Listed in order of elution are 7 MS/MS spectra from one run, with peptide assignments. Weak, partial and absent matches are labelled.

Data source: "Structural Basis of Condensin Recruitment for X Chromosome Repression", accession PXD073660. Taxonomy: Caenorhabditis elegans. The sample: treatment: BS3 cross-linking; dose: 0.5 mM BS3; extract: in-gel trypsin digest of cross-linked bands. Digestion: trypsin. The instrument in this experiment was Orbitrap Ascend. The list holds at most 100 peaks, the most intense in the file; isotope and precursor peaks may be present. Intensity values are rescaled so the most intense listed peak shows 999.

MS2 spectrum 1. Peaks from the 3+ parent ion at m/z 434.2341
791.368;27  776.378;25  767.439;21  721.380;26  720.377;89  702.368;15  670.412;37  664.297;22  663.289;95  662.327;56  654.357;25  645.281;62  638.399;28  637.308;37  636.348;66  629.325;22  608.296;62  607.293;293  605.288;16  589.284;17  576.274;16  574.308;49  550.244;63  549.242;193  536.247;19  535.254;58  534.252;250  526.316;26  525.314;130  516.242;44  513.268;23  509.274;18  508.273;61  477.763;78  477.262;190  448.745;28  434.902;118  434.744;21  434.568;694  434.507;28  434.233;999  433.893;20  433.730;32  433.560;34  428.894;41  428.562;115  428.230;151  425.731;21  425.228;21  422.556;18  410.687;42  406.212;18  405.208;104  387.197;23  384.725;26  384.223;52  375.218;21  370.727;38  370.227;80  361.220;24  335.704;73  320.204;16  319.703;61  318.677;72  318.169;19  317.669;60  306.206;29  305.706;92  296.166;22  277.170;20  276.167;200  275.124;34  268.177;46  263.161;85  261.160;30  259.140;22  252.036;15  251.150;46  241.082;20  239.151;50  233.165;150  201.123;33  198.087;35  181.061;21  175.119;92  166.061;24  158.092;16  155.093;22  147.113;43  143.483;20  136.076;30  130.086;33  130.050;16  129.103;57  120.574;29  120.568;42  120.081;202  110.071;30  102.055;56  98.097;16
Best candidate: (+26)-VRKDLEEETR (confidence 70%); else anything else (confidence 30%)
Assignments: 98.097 [a1] | 102.055 [E immonium] | 158.092 [y1-NH3] | 175.119 [y1] | 259.140 [y2-NH3] | 263.161 [b4 2+] | 276.167 [y2] | 277.170 [y2 iso1] | 319.703 [b5 2+] | 320.204 [b5 2+ iso1] | 375.218 [b6-H2O 2+] | 384.223 [b6 2+] | 384.725 [b6 2+ iso1] | 387.197 [y3-H2O] | 405.208 [y3] | 406.212 [y3 iso1] | 428.230 [precursor-H2O 3+] | 428.562 [precursor-H2O 3+ iso1] | 428.894 [precursor-H2O 3+ iso2] | 434.233 [precursor 3+] | 434.568 [precursor 3+ iso1] | 434.902 [precursor 3+ iso2] | 448.745 [b7 2+] | 513.268 [b8 2+] | 516.242 [y4-H2O] | 525.314 [b4] | 526.316 [b4 iso1] | 534.252 [y4] | 535.254 [y4 iso1] | 638.399 [b5] | 645.281 [y5-H2O] | 663.289 [y5] | 664.297 [y5 iso1] | 767.439 [b6] | 776.378 [y6]

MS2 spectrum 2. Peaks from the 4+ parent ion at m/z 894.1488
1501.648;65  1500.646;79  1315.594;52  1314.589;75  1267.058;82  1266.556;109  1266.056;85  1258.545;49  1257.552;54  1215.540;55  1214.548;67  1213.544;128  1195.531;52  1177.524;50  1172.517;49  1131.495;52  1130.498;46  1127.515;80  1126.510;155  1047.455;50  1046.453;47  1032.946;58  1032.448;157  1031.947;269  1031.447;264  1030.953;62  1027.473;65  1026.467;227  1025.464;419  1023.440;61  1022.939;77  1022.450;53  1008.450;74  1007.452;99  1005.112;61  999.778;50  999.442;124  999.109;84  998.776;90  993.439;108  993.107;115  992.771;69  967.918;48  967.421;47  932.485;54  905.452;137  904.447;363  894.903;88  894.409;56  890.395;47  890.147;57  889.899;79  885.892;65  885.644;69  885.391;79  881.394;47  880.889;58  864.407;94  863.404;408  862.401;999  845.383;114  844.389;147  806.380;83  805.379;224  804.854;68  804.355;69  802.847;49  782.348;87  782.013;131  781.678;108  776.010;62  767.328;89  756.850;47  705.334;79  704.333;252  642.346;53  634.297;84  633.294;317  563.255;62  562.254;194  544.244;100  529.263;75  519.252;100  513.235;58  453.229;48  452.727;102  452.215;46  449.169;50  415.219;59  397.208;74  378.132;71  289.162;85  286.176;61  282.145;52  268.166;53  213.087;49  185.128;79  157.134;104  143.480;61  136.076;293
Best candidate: ALTEM(ox)PDYQAADERPNN(deam)QPTTSTYGTANTENR (confidence 35%); else ALTEM(ox)PDYQAADERPN(deam)NQPTTSTYGTANTENR (confidence 35%); else ALTEM(ox)PDYQAADER(cit)PNNQPTTSTYGTANTENR (confidence 25%)
The site of the modification is ambiguous.
Assignments under the best match: 136.076 [Y immonium] | 157.134 [a2] | 185.128 [b2] | 213.087 [internal PD] | 268.166 [b3-H2O] | 286.176 [b3] | 289.162 [y2] | 378.132 [internal TEM(ox)] | 397.208 [b4-H2O] | 415.219 [b4] | 513.235 [y9 2+] | 519.252 [y4] | 544.244 [b5-H2O] | 562.254 [b5] | 563.255 [b5 iso1] | 633.294 [y5] | 634.297 [y5 iso1] | 704.333 [y6] | 705.334 [y6 iso1] | 756.850 [y14 2+] | 804.355 [b14 2+] | 804.854 [b14 2+ iso1] | 805.379 [y7] | 806.380 [y7 iso1] | 844.389 [y8-H2O] | 862.401 [y8] | 863.404 [y8 iso1] | 864.407 [y8 iso2] | 967.421 [b17 2+] | 967.918 [b17 2+ iso1] | 1007.452 [y9-H2O] | 1008.450 [y9-H2O iso1] | 1022.939 [b18-NH3 2+] | 1023.440 [b18-NH3 2+ iso1] | 1025.464 [y9] | 1026.467 [y9 iso1] | 1027.473 [y9 iso2] | 1031.447 [b18 2+] | 1031.947 [b18 2+ iso1] | 1032.448 [b18 2+ iso2] | 1032.946 [b18 2+ iso3] | 1047.455 [b9-H2O] | 1126.510 [y10] | 1127.515 [y10 iso1] | 1130.498 [b20 2+] | 1195.531 [y11-H2O] | 1213.544 [y11] | 1214.548 [y11 iso1] | 1266.056 [b23-H2O 2+] | 1266.556 [b23-H2O 2+ iso1] | 1267.058 [b23-H2O 2+ iso2] | 1314.589 [y12] | 1315.594 [y12 iso1]

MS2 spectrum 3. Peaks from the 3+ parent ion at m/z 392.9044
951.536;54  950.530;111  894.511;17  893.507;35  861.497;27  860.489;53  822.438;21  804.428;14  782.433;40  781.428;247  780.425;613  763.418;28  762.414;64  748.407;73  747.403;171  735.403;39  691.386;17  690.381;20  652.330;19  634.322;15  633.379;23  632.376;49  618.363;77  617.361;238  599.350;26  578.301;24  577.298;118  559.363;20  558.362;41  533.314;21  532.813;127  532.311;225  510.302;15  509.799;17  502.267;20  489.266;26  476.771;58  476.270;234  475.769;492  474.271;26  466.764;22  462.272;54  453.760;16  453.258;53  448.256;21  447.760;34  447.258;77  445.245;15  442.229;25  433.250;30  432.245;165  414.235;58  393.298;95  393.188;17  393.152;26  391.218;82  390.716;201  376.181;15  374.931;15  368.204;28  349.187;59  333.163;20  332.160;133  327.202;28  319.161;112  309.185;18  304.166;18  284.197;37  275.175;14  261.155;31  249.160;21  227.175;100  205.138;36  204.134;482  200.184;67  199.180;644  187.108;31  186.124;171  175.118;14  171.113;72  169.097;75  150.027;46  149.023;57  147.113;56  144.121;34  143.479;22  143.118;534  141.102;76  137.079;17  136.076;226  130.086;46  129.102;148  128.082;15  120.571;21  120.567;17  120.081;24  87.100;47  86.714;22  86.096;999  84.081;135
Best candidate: LLGIYK(cam)IDGK (confidence 75%); else anything else (confidence 25%)
Assignments: 84.081 [K-NH3 immonium] | 86.096 [L/I immonium] | 87.100 [L/I immonium iso1] | 129.102 [y1-H2O] | 130.086 [y1-NH3] | 136.076 [Y immonium] | 137.079 [Y immonium iso1] | 143.118 [internal LG-CO] | 144.121 [internal LG-CO iso1] | 147.113 [y1] | 171.113 [internal LG] | 186.124 [y2-H2O] | 187.108 [y2-NH3] | 199.180 [a2] | 200.184 [a2 iso1] | 204.134 [y2] | 205.138 [y2 iso1] | 227.175 [b2] | 284.197 [b3] | 309.185 [y5 2+] | 319.161 [y3] | 349.187 [internal YK(cam)] | 390.716 [y6 2+] | 391.218 [y6 2+ iso1] | 414.235 [y4-H2O] | 432.245 [y4] | 433.250 [y4 iso1] | 447.258 [y7 2+] | 447.760 [y7 2+ iso1] | 462.272 [internal IYK(cam)] | 466.764 [y8-H2O 2+] | 475.769 [y8 2+] | 476.270 [y8 2+ iso1] | 476.771 [y8 2+ iso2] | 532.311 [y9 2+] | 532.813 [y9 2+ iso1] | 533.314 [y9 2+ iso2] | 577.298 [internal YK(cam)ID] | 578.301 [internal YK(cam)ID iso1] | 599.350 [y5-H2O] | 617.361 [y5] | 618.363 [y5 iso1] | 762.414 [y6-H2O] | 763.418 [y6-H2O iso1] | 780.425 [y6] | 781.428 [y6 iso1] | 782.433 [y6 iso2] | 893.507 [y7] | 894.511 [y7 iso1] | 950.530 [y8] | 951.536 [y8 iso1]

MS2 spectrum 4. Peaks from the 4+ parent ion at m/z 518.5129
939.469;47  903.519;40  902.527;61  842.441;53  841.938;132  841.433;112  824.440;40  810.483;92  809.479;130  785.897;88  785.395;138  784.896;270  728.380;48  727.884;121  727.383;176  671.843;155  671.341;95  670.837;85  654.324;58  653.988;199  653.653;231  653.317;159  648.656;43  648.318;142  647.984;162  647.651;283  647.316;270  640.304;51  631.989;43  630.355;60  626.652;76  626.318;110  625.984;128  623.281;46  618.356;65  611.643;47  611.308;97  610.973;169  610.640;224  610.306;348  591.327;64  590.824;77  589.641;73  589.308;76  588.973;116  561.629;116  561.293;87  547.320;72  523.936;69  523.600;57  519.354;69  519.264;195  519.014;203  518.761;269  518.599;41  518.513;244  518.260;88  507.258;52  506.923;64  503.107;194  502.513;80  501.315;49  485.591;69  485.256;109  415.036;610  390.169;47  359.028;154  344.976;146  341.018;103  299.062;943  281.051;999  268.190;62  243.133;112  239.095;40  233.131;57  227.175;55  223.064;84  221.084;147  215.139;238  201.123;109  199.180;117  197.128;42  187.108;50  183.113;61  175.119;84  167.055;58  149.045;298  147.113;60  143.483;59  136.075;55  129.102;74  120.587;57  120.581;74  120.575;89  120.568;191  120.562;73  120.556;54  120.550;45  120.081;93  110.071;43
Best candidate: IEM(ox)LDLC(cam)LKDH(cam)EVNIR (confidence 85%); else anything else (confidence 15%)
Modified residues: oxidation on M3, carbamidomethylation on C7 and carbamidomethylation on H11 | Order not shown by the fragments: L8-K9, V13-I15
Assignments: 110.071 [H immonium] | 175.119 [y1] | 215.139 [a2] | 243.133 [b2] | 390.169 [b3] | 485.256 [y11 3+] | 485.591 [y11 3+ iso1] | 501.315 [y4] | 502.513 [precursor-CH4SO 4+] | 518.513 [precursor 4+] | 518.761 [precursor 4+ iso1] | 519.014 [precursor 4+ iso2] | 519.264 [precursor 4+ iso3] | 523.600 [y12 3+] | 523.936 [y12 3+ iso1] | 561.293 [y13 3+] | 561.629 [y13 3+ iso1] | 590.824 [y9 2+] | 591.327 [y9 2+ iso1] | 610.306 [y14 3+] | 610.640 [y14 3+ iso1] | 610.973 [y14 3+ iso2] | 611.308 [y14 3+ iso3] | 630.355 [y5] | 653.317 [y15 3+] | 653.653 [y15 3+ iso1] | 653.988 [y15 3+ iso2] | 654.324 [y15 3+ iso3] | 670.837 [y10 2+] | 671.341 [y10 2+ iso1] | 671.843 [y10 2+ iso2] | 727.383 [y11 2+] | 727.884 [y11 2+ iso1] | 728.380 [y11 2+ iso2] | 784.896 [y12 2+] | 785.395 [y12 2+ iso1] | 785.897 [y12 2+ iso2] | 824.440 [y6] | 841.433 [y13 2+] | 841.938 [y13 2+ iso1] | 842.441 [y13 2+ iso2] | 939.469 [y7]

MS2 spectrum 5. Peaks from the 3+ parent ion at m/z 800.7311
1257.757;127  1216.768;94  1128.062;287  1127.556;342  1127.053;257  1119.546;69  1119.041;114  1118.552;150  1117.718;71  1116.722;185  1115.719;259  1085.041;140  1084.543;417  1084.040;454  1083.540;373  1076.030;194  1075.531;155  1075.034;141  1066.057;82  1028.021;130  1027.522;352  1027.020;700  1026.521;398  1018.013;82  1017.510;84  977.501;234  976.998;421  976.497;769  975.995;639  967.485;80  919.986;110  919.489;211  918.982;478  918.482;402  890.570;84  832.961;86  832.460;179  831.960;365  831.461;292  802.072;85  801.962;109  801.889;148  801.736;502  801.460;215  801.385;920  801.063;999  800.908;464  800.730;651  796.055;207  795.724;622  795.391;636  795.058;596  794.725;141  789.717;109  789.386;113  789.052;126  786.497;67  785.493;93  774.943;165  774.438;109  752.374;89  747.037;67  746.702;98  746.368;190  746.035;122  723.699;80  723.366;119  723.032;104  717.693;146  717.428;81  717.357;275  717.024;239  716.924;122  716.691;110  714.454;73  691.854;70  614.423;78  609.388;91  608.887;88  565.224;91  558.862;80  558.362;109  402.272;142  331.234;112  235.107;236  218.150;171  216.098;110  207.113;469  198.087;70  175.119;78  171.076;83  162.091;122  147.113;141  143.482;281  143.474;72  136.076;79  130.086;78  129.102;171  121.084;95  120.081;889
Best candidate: unassigned

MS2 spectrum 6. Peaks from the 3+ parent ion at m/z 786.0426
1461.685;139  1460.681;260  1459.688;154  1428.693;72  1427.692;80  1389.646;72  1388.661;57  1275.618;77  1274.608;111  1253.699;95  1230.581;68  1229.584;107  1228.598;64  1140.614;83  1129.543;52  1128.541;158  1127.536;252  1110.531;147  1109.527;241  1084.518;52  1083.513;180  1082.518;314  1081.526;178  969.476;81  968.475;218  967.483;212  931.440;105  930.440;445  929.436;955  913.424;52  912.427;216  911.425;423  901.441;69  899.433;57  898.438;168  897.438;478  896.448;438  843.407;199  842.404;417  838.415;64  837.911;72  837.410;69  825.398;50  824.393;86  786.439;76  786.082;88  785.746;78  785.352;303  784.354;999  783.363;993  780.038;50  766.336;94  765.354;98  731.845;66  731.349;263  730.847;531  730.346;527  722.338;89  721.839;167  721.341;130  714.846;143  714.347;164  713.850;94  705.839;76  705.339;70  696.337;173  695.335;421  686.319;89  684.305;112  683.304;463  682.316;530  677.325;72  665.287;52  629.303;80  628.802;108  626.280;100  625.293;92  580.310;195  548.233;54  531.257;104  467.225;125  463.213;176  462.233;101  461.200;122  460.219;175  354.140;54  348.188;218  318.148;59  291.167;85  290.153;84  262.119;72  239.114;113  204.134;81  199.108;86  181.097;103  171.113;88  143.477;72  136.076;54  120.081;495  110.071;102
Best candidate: HTDILDFSPTFNAITGYN(deam)GSGK (confidence 95%)
Modified residues: deamidation on N18 | Order not shown by the fragments: H1-T2, P9-T10, G21-K22
Assignments: 110.071 [H immonium] | 120.081 [F immonium] | 136.076 [Y immonium] | 171.113 [internal PT-CO] | 181.097 [internal PT-H2O] | 199.108 [internal PT] | 204.134 [y2] | 239.114 [b2] | 262.119 [internal FN] | 291.167 [y3] | 348.188 [y4] | 354.140 [b3] | 460.219 [internal PTFN] | 463.213 [y5] | 467.225 [b4] | 531.257 [internal PTFNA] | 580.310 [b5] | 626.280 [y6] | 628.802 [b11-H2O 2+] | 629.303 [b11-H2O 2+ iso1] | 665.287 [y7-H2O] | 677.325 [b6-H2O] | 683.304 [y7] | 684.305 [y7 iso1] | 686.319 [b12-NH3 2+] | 695.335 [b6] | 696.337 [b6 iso1] | 705.339 [y14-H2O 2+] | 705.839 [y14-NH3 2+] | 714.347 [y14 2+] | 714.846 [y14 2+ iso1] | 721.341 [b13-H2O 2+] | 721.839 [b13-NH3 2+] | 722.338 [b13-NH3 2+ iso1] | 730.346 [b13 2+] | 730.847 [b13 2+ iso1] | 731.349 [b13 2+ iso2] | 731.845 [b13 2+ iso3] | 766.336 [y8-H2O] | 780.038 [precursor-H2O 3+] | 784.354 [y8] | 785.352 [y8 iso1] | 824.393 [b7-H2O] | 825.398 [b7-H2O iso1] | 837.410 [b15 2+] | 837.911 [b15 2+ iso1] | 838.415 [b15 2+ iso2] | 842.404 [b7] | 843.407 [b7 iso1] | 897.438 [y9] | 898.438 [y9 iso1] | 901.441 [a8] | 911.425 [b8-H2O] | 912.427 [b8-H2O iso1] | 913.424 [b8-H2O iso2] | 929.436 [b8] | 930.440 [b8 iso1] | 931.440 [b8 iso2] | 968.475 [y10] | 969.476 [y10 iso1] | 1082.518 [y11] | 1083.513 [y11 iso1] | 1084.518 [y11 iso2] | 1109.527 [b10-H2O] | 1110.531 [b10-H2O iso1] | 1127.536 [b10] | 1128.541 [b10 iso1] | 1129.543 [b10 iso2] | 1229.584 [y12] | 1230.581 [y12 iso1] | 1274.608 [b11] | 1275.618 [b11 iso1] | 1388.661 [b12] | 1427.692 [y14] | 1428.693 [y14 iso1] | 1459.688 [b13] | 1460.681 [b13 iso1] | 1461.685 [b13 iso2]

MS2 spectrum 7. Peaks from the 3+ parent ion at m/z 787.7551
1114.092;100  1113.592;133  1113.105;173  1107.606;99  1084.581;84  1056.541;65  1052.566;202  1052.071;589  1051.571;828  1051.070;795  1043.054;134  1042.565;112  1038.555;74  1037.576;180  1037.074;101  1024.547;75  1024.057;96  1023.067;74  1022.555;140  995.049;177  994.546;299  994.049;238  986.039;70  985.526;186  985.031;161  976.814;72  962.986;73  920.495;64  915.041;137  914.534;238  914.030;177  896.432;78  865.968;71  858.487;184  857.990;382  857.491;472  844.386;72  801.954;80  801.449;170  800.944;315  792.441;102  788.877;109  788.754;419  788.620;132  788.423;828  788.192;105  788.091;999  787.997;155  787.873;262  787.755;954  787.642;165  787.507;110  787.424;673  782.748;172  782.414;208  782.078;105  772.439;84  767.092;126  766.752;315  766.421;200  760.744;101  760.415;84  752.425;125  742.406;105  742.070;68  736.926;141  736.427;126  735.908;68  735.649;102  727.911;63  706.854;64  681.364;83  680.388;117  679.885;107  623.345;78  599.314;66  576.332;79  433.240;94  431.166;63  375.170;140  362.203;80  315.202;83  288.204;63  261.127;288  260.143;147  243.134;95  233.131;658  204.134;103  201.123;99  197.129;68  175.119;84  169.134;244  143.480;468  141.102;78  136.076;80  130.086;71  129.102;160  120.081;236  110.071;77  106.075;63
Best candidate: no peptide assigned